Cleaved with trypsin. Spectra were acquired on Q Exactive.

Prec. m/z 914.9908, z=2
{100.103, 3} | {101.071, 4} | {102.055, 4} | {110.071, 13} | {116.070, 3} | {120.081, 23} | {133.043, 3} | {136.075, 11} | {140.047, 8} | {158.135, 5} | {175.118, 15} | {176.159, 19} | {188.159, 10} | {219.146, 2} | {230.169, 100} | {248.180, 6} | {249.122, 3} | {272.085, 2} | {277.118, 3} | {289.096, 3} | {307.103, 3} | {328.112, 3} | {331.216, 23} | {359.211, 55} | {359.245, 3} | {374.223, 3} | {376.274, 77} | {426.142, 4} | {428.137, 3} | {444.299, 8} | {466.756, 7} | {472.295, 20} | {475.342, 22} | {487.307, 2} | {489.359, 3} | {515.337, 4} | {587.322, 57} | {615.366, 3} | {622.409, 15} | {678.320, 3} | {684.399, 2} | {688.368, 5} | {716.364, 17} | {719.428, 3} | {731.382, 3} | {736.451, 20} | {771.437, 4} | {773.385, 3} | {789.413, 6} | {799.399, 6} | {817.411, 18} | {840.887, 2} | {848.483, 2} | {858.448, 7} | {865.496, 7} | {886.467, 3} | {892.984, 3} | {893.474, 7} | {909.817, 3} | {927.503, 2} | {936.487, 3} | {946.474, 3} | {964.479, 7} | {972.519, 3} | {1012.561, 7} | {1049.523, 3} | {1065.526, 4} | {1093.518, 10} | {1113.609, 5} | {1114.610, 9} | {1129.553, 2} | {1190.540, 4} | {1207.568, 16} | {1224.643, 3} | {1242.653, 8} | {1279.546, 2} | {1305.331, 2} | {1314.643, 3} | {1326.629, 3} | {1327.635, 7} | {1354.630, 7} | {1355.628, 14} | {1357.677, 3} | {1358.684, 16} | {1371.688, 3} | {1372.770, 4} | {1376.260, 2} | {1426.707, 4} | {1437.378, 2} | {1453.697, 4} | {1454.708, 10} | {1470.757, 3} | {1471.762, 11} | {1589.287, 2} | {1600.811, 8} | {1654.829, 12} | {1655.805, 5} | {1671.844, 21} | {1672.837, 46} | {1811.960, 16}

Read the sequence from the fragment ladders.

For precursor m/z 914.9908 and charge 2+: neutral mass 1827.967 Da.

From the C-terminus, the y series, with water plus one proton (19.018) as its origin:
y1 376.274: +357.256 = K(+229.16)
y2 475.342: +99.068 = V
y3 622.409: +147.067 = F
y4 736.451: +114.042 = N
y5 865.496: +129.045 = E
y6 1012.561: +147.065 = F
y7 1113.609: +101.048 = T
y8 1242.653: +129.044 = E
y9 1357.677: +115.024 = D
y10 1470.757: +113.080 = L/I
Last y ion to MH+: 358.22 = E with the terminal +229.16

b fragments, read from the N-terminus, starting with one proton (1.007):
b1 359.211: +358.204 = E with the terminal +229.16
b2 472.295: +113.084 = L/I
b3 587.322: +115.027 = D
b4 716.364: +129.042 = E
b5 817.411: +101.047 = T
b6 964.479: +147.068 = F
b7 1093.518: +129.039 = E
b8 1207.568: +114.050 = N
b9 1354.630: +147.062 = F
b10 1453.697: +99.067 = V
Difference between MH+ less water and the last b ion: 357.27 = K(+229.16)

Match = (tmt)-EIDETFENFVK(tmt), mass (calc.) = 1827.966 Da. Telling L from I takes more than these masses.

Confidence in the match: high, 99%
Peak assignments:
230.17  tag ion
376.27  y1
587.32  b3
359.21  b1
331.22  a1
120.08  immonium F
475.34  y2
736.45  y4
472.30  b2
817.41  b5
716.36  b4
1207.57  b8
622.41  y3
1093.52  b7
444.30  a2
1242.65  y8
1354.63  b9
1012.56  y6
865.50  y5
964.48  b6
799.40  b5-H2O
789.41  a5
688.37  a4
1113.61  y7
102.06  immonium E
1190.54  b8-NH3
1065.53  a7
1453.70  b10
1357.68  y9
946.47  b6-H2O
277.12  int. FE
936.49  a6
1470.76  y10
249.12  int. TF
1326.63  a9
1224.64  y8-H2O
719.43  y4-NH3
359.25  y1-NH3